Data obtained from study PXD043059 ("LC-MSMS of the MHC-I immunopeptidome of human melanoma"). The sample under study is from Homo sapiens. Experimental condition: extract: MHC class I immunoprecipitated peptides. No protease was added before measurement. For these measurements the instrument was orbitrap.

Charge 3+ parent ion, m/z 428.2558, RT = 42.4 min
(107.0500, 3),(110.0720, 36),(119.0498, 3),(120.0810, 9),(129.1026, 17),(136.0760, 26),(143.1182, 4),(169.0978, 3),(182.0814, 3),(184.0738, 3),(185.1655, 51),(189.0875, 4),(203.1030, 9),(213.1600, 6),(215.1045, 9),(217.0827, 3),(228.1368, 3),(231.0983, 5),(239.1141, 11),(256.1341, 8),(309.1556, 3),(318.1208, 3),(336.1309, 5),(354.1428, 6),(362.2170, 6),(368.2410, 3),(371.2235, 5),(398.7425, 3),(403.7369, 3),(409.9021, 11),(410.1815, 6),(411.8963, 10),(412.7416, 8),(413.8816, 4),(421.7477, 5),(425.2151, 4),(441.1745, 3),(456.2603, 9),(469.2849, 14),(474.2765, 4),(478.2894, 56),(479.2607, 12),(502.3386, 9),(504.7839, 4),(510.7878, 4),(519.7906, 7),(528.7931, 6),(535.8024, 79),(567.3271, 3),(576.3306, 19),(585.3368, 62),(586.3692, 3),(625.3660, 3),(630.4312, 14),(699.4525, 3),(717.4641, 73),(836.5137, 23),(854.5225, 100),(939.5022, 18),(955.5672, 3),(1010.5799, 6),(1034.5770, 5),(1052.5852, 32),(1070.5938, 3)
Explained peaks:
502.3386  y4
630.4312  y5
717.4641  y6
854.5225  y7
955.5672  y8
478.2894  y8^2
1070.5938  y9
535.8024  y9^2
585.3368  y10^2
213.1600  b2
519.7906  b9^2
576.3306  b10^2
699.4525  y6-H2O
836.5137  y7-H2O
469.2849  y8-H2O^2
1052.5852  y9-H2O
510.7878  b9-H2O^2
567.3271  b10-H2O^2
185.1655  a2
189.0875  int. DT-CO
215.1045  int. VD
217.0827  int. DT
239.1141  int. TH
336.1309  int. DTH-H2O
354.1428  int. DTH
441.1745  int. DTHS
110.0720  imm H
Top hit: LVDTHSKRTLL
Confidence in the match: 99%
Alternatives: none close
Mods: none; Chemical formula: C56H99N17O17; Error: +4.0 ppm; Intensity explained: 73%; Bonds covered: 9 of 10; Precursor neutral mass: 1281.746 Da; Order not fixed by the main ion series: R8-T9